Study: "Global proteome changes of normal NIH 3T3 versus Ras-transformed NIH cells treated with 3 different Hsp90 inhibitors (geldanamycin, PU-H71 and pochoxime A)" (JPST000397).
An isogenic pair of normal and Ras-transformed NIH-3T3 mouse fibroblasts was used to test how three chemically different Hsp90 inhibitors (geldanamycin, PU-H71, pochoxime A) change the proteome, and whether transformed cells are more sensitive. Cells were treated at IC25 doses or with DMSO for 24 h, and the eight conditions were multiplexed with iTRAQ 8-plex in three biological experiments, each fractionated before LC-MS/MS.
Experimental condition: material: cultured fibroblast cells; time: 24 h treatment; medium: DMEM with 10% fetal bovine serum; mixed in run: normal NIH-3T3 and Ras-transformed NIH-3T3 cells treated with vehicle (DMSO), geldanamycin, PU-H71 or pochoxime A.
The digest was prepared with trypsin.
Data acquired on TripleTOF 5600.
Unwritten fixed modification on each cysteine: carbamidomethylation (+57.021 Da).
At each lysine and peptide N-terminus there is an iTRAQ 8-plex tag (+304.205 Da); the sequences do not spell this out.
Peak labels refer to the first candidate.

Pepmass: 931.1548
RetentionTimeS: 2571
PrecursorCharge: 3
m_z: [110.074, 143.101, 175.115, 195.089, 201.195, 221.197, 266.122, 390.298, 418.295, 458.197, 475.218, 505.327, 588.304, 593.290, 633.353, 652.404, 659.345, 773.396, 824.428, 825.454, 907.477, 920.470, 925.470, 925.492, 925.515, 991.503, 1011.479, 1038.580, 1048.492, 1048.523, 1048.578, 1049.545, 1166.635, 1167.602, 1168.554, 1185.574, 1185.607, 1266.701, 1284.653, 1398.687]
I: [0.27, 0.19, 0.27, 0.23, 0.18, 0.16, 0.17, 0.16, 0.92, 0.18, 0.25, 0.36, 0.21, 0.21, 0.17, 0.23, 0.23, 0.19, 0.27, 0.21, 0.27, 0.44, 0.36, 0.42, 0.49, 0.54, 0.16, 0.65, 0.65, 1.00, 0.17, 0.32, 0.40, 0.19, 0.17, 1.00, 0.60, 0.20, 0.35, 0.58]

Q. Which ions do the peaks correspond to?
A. 475.218 is y5 | 588.304 is y6 | 659.345 is y7 | 773.396 is y8 | 920.470 is y9 | 991.503 is y10 | 1048.523 is y11 | 1185.574 is y12 | 593.290 is y12 2+ | 1284.653 is y13 | 1398.687 is y14 | 418.295 is b1 | 505.327 is b2 | 652.404 is b3 | 925.492 is b6 | 1038.580 is b7 | 1166.635 is b8 | 458.197 is y5-NH3 | 1168.554 is y12-NH3 | 907.477 is b6-H2O | 390.298 is a1 | 925.470 is parent-NH3 3+ | 195.089 is HG internal | 110.074 is Imm-H

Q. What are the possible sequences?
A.
  LSFGDTLQVQNVHGAFNALGGADR: 99%

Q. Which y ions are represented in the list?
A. y5, y6, y7, y8, y9, y10, y11, y12, y13 and y14.